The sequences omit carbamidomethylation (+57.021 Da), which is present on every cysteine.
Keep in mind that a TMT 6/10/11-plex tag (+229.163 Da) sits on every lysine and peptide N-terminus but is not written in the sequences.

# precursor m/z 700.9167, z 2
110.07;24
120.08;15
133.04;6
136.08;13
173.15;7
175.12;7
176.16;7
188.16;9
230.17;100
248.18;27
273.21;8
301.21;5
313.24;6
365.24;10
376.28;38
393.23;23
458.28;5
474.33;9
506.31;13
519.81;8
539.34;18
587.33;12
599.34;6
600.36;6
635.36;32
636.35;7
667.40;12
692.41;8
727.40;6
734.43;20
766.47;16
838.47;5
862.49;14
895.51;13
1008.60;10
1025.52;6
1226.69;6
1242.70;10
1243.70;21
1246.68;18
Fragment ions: tag ion (230.17), y1 (376.28), b3 (635.36), b1 (393.23), b4 (734.43), y2 (539.34), y4 (766.47), b5 (862.49), imm(Y) (136.08), y5 (895.51), b2 (506.31), y3 (667.40), a1 (365.24), y6 (1008.60), parent-NH3 2+ (692.41)
Assignment: YLEVQYK [90%]
Modifications: only the fixed ones
Elemental formula: C61[13C]8H107N11[15N]2O17
Calculated mass: 1399.8117 Da
Mass error: +5.1 ppm

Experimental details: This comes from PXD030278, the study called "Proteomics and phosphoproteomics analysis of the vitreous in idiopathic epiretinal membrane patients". This sample is of Homo sapiens origin. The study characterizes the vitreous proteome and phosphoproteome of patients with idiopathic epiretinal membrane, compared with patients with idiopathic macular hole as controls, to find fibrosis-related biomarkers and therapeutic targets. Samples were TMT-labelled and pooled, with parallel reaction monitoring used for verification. Conditions of this sample: material: vitreous humor. The proteins had been digested by trypsin. Fragmentation was carried out by HCD, with Orbitrap Exploris 480 as the instrument.